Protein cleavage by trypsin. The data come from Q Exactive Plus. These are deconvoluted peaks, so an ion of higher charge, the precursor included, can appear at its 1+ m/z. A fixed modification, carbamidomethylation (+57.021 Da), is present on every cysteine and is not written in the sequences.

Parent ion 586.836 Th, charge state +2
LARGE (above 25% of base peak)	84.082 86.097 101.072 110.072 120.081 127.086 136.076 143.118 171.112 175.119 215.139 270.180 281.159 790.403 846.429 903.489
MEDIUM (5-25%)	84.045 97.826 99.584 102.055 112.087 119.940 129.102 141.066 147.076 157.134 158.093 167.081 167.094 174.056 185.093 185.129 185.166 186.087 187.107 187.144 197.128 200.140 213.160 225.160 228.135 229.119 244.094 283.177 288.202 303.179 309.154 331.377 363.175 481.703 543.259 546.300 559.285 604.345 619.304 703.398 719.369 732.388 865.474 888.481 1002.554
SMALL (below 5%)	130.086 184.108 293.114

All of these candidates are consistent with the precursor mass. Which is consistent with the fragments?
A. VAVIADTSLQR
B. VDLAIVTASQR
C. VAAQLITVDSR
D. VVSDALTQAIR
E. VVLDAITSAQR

A, that is, VAVIADTSLQR. b and y ions matched to peaks: 9 for A, 2 for B, 3 for C, 2 for D and 2 for E.

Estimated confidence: confident, 99%
Peak annotations: 175.12: y1, 303.18: y2, 604.35: y5, 719.37: y6, 790.40: y7, 903.49: y8, 1002.55: y9, 171.11: b2, 270.18: b3, 158.09: y1-NH3, 143.12: a2, 157.13: int. IA-CO, 185.13: int. IA, 185.17: int. VI-CO, 213.16: int. VI, 84.05: imm Q-NH3, 86.10: imm L/I, 101.07: imm Q, 112.09: imm R-NH3